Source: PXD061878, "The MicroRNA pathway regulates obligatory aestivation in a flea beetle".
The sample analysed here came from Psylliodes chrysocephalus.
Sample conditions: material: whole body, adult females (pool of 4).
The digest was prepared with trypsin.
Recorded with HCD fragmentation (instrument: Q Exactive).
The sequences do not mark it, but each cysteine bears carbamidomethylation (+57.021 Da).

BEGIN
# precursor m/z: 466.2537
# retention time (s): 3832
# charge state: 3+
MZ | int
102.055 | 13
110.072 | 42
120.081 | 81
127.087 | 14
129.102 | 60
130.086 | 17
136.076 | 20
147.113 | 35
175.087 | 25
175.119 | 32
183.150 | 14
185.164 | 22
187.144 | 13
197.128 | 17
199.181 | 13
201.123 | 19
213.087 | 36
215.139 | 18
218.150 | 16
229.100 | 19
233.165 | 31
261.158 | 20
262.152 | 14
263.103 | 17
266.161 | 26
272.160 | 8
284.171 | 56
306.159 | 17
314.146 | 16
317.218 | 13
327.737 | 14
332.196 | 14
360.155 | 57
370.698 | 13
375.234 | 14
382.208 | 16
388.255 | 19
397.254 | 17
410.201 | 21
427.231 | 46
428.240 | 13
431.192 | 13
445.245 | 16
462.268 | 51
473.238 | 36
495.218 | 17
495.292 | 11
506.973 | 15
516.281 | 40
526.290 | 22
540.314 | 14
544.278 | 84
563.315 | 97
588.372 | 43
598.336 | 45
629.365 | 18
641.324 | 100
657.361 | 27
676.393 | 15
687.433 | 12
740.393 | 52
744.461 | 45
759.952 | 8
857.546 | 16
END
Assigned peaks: 147.11 y1 +K | 284.17 y2 +H | 397.25 y3 +I | 641.32 y5 +DE | 740.39 y6 +V | 370.70 y6²⁺ | 213.09 b2 +PD | 360.16 b3 +F | 473.24 b4 +L | 544.28 b5 +A | 657.36 b6 +L | 129.10 y1-H2O | 130.09 y1-NH3 | 266.16 y2-H2O | 445.25 a4 | 516.28 a5 | 629.37 a6 | 332.20 int FLA | 495.22 int DEIH | 102.06 immonium E | 110.07 immonium H | 120.08 immonium F
Sequences that fit:
1) PDFLALVDEIHK: near certain
Elemental formula: C65H101N15O19
Monoisotopic mass: 1395.7398 Da
Precursor error: -0.4 ppm
Share of listed intensity explained: 48%
From protein: Fatty acid synthase (PSYICH_LOCUS3221, A0A9P0G9W7)
Protein positions: 449-460
Precursor neutral mass: 1395.739 Da
Termini: one end was not made by the enzyme
Residues whose order the peaks leave open: P1-D2, D8-E9